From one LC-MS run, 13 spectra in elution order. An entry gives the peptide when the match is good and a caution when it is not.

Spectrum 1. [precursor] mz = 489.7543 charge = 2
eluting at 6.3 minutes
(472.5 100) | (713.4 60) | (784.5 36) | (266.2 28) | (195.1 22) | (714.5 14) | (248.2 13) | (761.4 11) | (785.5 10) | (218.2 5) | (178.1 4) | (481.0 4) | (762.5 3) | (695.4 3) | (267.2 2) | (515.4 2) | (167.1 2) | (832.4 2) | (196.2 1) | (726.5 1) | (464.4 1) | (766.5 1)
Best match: GHAPTPAEAK (prob. 99%)
Backbone bonds with an ion: 5 of 9
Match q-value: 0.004
What each peak is: 218.2 -> y2, 515.4 -> y5, 713.4 -> y7, 784.5 -> y8, 195.1 -> b2, 266.2 -> b3, 464.4 -> b5, 761.4 -> b8, 832.4 -> b9, 695.4 -> y7-H2O, 766.5 -> y8-H2O, 178.1 -> b2-NH3, 248.2 -> b3-H2O, 167.1 -> a2, 481.0 -> precursor-H2O^2+, 714.5 -> y7 iso1, 762.5 -> b8 iso1, 785.5 -> y8 iso1

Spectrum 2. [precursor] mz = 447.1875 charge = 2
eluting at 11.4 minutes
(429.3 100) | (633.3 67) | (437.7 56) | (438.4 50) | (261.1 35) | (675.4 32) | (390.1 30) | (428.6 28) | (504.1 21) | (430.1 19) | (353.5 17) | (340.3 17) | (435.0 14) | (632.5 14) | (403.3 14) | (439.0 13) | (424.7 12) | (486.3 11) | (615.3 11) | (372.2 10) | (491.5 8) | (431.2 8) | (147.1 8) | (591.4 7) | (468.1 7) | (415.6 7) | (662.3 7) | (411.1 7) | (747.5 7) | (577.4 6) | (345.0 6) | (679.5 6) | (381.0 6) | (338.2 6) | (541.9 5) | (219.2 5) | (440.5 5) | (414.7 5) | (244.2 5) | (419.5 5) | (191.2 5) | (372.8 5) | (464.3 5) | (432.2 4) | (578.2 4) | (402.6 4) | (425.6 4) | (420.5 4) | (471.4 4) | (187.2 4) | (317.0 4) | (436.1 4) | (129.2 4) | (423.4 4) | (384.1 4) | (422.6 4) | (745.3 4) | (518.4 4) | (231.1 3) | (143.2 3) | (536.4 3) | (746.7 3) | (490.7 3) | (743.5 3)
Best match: SMPSTEGGQ (prob. 99%)
Backbone bonds with an ion: 5 of 8
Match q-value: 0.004
What each peak is: 147.1 -> y1, 261.1 -> y3, 390.1 -> y4, 491.5 -> y5, 675.4 -> y7, 219.2 -> b2, 403.3 -> b4, 504.1 -> b5, 633.3 -> b6, 129.2 -> y1-H2O, 372.2 -> y4-H2O, 486.3 -> b5-H2O, 615.3 -> b6-H2O, 191.2 -> a2, 437.7 -> precursor-H2O^2+, 439.0 -> precursor-NH3^2+

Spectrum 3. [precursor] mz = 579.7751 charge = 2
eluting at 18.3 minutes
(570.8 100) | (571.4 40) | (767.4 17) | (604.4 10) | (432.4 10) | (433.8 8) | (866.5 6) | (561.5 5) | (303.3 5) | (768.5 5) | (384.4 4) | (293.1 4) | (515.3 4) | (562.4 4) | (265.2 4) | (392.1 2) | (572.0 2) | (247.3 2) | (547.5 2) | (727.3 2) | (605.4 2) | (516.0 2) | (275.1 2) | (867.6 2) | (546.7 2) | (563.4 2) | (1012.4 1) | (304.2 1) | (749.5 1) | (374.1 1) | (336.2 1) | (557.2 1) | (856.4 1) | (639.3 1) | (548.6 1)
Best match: Q(+0.98)YVYGDERK (prob. 99%)
Backbone bonds with an ion: 7 of 8
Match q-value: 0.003
What each peak is: 303.3 -> y2, 432.4 -> y3, 547.5 -> y4, 604.4 -> y5, 767.4 -> y6, 384.4 -> y6^2+, 866.5 -> y7, 433.8 -> y7^2+, 515.3 -> y8^2+, 293.1 -> b2, 392.1 -> b3, 727.3 -> b6, 856.4 -> b7, 749.5 -> y6-H2O, 275.1 -> b2-H2O, 265.2 -> a2, 570.8 -> precursor-H2O^2+, 548.6 -> y4 iso1, 605.4 -> y5 iso1, 768.5 -> y6 iso1, 867.6 -> y7 iso1

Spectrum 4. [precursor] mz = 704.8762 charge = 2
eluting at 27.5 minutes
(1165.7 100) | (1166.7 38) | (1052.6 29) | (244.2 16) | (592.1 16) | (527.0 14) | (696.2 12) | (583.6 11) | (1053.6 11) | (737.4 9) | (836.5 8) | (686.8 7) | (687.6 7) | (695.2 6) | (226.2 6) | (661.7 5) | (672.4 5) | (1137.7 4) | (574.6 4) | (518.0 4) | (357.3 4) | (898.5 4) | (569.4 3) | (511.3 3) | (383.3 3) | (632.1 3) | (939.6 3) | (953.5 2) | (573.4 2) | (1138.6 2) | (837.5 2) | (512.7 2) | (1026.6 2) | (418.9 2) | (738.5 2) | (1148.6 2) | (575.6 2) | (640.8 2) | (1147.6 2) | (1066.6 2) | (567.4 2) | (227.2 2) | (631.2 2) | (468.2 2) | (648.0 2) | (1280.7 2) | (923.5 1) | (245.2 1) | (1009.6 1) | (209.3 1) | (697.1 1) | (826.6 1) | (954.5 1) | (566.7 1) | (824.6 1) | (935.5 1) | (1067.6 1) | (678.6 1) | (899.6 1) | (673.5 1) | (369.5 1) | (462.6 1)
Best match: PERQPEVSEIPK (prob. 99%)
Backbone bonds with an ion: 8 of 11
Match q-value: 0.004
What each peak is: 244.2 -> y2, 357.3 -> y3, 573.4 -> y5, 672.4 -> y6, 898.5 -> y8, 1026.6 -> y9, 592.1 -> y10^2+, 383.3 -> b3, 511.3 -> b4, 737.4 -> b6, 836.5 -> b7, 923.5 -> b8, 1052.6 -> b9, 527.0 -> b9^2+, 1165.7 -> b10, 226.2 -> y2-H2O, 1137.7 -> a10, 696.2 -> precursor-H2O^2+, 673.5 -> y6 iso1, 738.5 -> b6 iso1, 837.5 -> b7 iso1, 899.6 -> y8 iso1, 1053.6 -> b9 iso1, 1166.7 -> b10 iso1

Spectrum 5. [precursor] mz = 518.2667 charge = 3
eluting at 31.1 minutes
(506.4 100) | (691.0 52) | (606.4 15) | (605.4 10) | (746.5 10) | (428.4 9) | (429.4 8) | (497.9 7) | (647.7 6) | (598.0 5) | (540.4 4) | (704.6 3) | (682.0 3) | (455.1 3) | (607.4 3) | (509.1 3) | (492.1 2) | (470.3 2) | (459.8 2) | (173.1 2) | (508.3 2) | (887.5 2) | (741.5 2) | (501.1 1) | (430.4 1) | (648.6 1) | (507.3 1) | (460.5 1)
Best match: ATSVDASYKDSLPAK (prob. 90%)
Backbone bonds with an ion: 5 of 14
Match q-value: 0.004
What each peak is: 428.4 -> y4, 540.4 -> y10^2+, 598.0 -> y11^2+, 647.7 -> y12^2+, 691.0 -> y13^2+, 173.1 -> b2, 682.0 -> y13-H2O^2+

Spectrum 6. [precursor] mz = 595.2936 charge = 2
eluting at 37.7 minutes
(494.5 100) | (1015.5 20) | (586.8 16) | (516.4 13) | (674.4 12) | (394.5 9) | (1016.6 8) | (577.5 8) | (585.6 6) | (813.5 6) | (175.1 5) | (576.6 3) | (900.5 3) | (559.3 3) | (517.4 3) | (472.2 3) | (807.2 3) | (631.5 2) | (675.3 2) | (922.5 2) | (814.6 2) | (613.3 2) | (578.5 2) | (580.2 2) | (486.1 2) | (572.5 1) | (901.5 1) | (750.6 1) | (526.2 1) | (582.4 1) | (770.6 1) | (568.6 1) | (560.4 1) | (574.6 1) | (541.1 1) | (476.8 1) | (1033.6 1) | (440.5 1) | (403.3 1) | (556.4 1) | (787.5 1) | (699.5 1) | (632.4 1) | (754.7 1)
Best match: SDAERDLIDR (prob. 99%)
Backbone bonds with an ion: 5 of 9
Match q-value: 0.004
What each peak is: 516.4 -> y4, 631.5 -> y5, 494.5 -> y8^2+, 559.3 -> b5, 674.4 -> b6, 900.5 -> b8, 1015.5 -> b9, 613.3 -> y5-H2O, 394.5 -> y6^2+ or b7^2+, 517.4 -> y4 iso1, 560.4 -> b5 iso1, 632.4 -> y5 iso1, 675.3 -> b6 iso1, 901.5 -> b8 iso1, 1016.6 -> b9 iso1

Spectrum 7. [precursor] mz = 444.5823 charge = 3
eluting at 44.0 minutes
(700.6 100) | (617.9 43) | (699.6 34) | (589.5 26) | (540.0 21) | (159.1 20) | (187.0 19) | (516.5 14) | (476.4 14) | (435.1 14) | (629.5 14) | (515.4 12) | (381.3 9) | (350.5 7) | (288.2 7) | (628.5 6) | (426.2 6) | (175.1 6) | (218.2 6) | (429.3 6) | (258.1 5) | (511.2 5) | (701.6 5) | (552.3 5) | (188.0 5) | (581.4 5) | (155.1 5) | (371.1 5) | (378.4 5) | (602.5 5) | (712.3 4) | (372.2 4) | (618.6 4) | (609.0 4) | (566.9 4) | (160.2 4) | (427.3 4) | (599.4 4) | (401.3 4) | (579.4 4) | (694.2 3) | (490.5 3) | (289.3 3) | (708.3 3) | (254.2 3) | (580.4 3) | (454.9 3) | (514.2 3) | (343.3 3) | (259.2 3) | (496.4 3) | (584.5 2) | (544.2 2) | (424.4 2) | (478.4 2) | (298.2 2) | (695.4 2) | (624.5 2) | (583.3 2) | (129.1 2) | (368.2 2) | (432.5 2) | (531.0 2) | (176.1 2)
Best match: PGVGLGGGLKDSFK (prob. 99%)
Backbone bonds with an ion: 5 of 13
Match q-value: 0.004
What each peak is: 381.3 -> y3, 624.5 -> y5, 540.0 -> y11^2+, 589.5 -> y12^2+, 617.9 -> y13^2+, 155.1 -> b2, 254.2 -> b3, 708.3 -> b9, 476.4 -> b11^2+

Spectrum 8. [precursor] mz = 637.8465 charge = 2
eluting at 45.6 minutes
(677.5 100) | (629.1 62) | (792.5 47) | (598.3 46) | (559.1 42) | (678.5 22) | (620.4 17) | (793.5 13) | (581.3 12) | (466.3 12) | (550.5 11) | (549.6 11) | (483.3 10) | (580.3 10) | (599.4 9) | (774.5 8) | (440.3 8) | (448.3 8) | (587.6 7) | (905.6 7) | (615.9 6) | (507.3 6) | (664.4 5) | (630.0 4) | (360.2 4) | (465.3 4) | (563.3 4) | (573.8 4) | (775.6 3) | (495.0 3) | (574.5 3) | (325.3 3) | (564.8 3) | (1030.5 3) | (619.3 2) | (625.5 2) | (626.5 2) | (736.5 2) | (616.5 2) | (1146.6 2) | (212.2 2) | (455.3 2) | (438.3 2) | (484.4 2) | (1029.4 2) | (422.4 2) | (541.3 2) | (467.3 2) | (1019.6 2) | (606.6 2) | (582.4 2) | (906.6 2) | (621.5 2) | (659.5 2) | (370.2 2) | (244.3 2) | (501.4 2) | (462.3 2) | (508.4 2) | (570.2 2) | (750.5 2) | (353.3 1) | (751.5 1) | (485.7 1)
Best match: TGPNLN(+0.98)GLFGRK (prob. 99%)
Backbone bonds with an ion: 8 of 11
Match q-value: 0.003
What each peak is: 360.2 -> y3, 507.3 -> y4, 620.4 -> y5, 677.5 -> y6, 792.5 -> y7, 905.6 -> y8, 559.1 -> y10^2+, 483.3 -> b5, 598.3 -> b6, 564.8 -> b11^2+, 774.5 -> y7-H2O, 465.3 -> b5-H2O, 466.3 -> b5-NH3, 580.3 -> b6-H2O, 581.3 -> b6-NH3, 750.5 -> b8-H2O, 455.3 -> a5, 629.1 -> precursor-H2O^2+, 467.3 -> b5-NH3 iso1, 484.4 -> b5 iso1, 508.4 -> y4 iso1, 582.4 -> b6-NH3 iso1, 599.4 -> b6 iso1, 621.5 -> y5 iso1, 678.5 -> y6 iso1, 793.5 -> y7 iso1, 906.6 -> y8 iso1

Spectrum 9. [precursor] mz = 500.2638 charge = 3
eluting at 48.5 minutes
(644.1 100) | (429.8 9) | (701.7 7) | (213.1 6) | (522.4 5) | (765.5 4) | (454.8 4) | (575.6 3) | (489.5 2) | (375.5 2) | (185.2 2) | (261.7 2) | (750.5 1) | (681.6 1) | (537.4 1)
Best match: PDPARPDIDLRPH (prob. 90%)
Backbone bonds with an ion: 5 of 12
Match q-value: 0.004
What each peak is: 522.4 -> y4, 750.5 -> y6, 644.1 -> y11^2+, 429.8 -> y11^3+, 701.7 -> y12^2+, 213.1 -> b2, 537.4 -> b5, 489.5 -> b9^2+

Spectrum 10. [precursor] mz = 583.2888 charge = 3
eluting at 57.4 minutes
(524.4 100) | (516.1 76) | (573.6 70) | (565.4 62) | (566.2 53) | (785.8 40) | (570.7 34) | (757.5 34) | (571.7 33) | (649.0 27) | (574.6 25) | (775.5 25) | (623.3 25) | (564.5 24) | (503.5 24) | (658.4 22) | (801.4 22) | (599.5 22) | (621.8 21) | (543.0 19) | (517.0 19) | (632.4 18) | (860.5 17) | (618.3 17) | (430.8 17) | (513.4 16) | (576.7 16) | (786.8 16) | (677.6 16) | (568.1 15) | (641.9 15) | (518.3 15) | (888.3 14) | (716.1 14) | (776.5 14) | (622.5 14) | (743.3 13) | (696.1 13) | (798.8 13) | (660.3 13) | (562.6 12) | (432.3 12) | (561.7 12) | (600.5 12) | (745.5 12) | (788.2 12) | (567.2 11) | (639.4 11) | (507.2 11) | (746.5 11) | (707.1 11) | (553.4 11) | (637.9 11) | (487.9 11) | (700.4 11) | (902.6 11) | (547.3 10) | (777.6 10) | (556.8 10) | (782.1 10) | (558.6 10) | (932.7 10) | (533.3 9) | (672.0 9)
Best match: IQDGVFDINNEAN(+0.98)GIK (prob. 95%)
Backbone bonds with an ion: 7 of 15
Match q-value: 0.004
What each peak is: 432.3 -> y4, 503.5 -> y5, 632.4 -> y6, 860.5 -> y8, 430.8 -> y8^2+, 513.4 -> b5, 660.3 -> b6, 775.5 -> b7, 757.5 -> b7-H2O, 776.5 -> b7 iso1

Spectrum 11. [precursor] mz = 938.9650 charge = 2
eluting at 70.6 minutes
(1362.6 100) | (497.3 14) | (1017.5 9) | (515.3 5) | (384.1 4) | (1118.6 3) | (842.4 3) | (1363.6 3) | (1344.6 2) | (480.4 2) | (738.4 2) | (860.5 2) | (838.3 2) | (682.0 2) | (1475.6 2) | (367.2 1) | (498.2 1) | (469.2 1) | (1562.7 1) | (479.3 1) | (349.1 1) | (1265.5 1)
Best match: SNLSIPFTPEDIADETK (prob. 90%)
Backbone bonds with an ion: 3 of 16
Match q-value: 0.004
What each peak is: 1017.5 -> y9, 1118.6 -> y10, 1362.6 -> y12, 515.3 -> b5, 860.5 -> b8, 1344.6 -> y12-H2O, 384.1 -> b4-H2O, 497.3 -> b5-H2O, 842.4 -> b8-H2O, 1363.6 -> y12 iso1

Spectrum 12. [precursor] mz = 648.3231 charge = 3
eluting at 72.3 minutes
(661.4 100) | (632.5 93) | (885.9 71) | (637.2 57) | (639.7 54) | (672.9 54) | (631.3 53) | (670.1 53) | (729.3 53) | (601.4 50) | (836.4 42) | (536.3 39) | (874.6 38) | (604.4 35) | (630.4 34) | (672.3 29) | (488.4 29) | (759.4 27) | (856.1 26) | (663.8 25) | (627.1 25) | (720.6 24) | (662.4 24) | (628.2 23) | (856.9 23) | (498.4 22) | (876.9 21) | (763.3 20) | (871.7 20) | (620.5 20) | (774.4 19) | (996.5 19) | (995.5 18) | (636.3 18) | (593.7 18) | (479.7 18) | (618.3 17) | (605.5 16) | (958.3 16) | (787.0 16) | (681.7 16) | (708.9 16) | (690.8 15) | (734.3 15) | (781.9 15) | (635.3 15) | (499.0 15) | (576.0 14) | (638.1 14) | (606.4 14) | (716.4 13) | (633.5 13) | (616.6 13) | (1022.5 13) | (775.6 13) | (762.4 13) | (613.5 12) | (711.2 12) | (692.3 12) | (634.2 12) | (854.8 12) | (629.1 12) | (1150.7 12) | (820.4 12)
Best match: VTDKVYFDISIGGEDAGR at M+1 (prob. 65%); or none of these (prob. 35%)
What each peak is: 604.4 -> y6, 661.4 -> y7, 774.4 -> y8, 871.7 -> y16^2+, 670.1 -> b12^2+, 820.4 -> b15^2+, 856.1 -> b16^2+, 632.5 -> b11-H2O^2+, 605.5 -> y6 iso1, 662.4 -> y7 iso1

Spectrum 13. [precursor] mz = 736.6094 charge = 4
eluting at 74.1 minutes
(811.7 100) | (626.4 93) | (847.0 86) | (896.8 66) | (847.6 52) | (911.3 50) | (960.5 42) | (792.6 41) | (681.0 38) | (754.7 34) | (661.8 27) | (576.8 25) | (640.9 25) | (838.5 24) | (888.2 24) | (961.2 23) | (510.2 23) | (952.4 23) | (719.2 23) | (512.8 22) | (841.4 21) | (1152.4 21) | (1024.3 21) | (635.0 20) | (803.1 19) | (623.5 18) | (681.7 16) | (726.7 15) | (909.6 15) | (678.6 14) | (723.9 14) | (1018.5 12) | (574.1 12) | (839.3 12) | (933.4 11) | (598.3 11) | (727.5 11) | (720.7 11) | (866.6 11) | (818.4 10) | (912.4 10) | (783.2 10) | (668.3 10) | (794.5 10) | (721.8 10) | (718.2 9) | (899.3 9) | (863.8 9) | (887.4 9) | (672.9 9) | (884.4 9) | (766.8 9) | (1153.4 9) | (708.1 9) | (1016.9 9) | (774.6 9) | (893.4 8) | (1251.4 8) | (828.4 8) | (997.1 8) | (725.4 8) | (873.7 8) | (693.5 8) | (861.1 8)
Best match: FEM(+15.99)DEDQIQVANFDVKPGGALLSFEK (prob. 99%)
Backbone bonds with an ion: 12 of 25
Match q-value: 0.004
What each peak is: 510.2 -> y4, 1018.5 -> y10, 681.0 -> y13^2+, 754.7 -> y14^2+, 811.7 -> y15^2+, 847.0 -> y16^2+, 896.8 -> y17^2+, 960.5 -> y18^2+, 668.3 -> b5, 783.2 -> b6, 911.3 -> b7, 1024.3 -> b8, 1152.4 -> b9, 1251.4 -> b10, 626.4 -> b10^2+, 792.6 -> b13^2+, 899.3 -> b15^2+, 623.5 -> y12^2+ or y5, 912.4 -> b7 iso1, 1153.4 -> b9 iso1

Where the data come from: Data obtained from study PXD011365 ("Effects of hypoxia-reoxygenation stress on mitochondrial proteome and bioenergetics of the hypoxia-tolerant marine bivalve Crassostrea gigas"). This one is from Magallana gigas. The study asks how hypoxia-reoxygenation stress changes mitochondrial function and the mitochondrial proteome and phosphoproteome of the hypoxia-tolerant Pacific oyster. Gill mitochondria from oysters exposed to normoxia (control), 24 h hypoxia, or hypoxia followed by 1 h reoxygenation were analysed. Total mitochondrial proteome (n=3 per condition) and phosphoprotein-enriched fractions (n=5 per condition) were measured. Recorded for this sample: material: gill mitochondria. Protease for the digest: trypsin. Fragmentation method: CID. Fragment masses are of low resolution, good to about 0.5 m/z.